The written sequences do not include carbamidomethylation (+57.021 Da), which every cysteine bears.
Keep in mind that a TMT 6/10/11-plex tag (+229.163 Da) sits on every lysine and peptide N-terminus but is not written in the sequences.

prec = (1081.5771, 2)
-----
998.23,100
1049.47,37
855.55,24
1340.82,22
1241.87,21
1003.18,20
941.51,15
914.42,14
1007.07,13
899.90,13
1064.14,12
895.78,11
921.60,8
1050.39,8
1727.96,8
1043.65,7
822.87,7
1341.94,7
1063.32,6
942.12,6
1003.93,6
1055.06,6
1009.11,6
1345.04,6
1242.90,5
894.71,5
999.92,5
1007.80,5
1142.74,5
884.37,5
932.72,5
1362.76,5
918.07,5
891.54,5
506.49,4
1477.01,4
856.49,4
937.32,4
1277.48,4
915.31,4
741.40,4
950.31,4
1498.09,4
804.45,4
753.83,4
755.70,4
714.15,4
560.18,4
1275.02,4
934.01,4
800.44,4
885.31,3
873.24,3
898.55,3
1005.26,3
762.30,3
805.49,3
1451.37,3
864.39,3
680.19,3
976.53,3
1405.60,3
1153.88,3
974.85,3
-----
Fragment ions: 921.60: y9 | 1362.76: y13 | 800.44: b6 | 914.42: b7 +N | 1142.74: b9 +PM | 1241.87: b10 +V | 1340.82: b11 +V | 1727.96: b15 | 804.45: y8-H2O | 915.31: b7 iso1 | 1242.90: b10 iso1 | 1341.94: b11 iso1
Sequence: TLLGDANPMVVSNSVATLM (prob. 90%)
Modifications: only the fixed ones | Monoisotopic mass: 2161.1326 Da | Share of listed intensity explained: 20% | From protein: Adaptor protein complex 1/2 (AP-1/2) (PAPYR_2423, A0ABQ8UQC8)

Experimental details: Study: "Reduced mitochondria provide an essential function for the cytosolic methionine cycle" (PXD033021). organism=Paratrimastix pyriformis. Recorded for this sample: material: cells; tmt channels: differential centrifugation subcellular fractions (LOPIT). Protease used: trypsin. The spectra come from Orbitrap Fusion, and fragmentation was by CID. Fragment masses are of low resolution, good to about 0.5 m/z.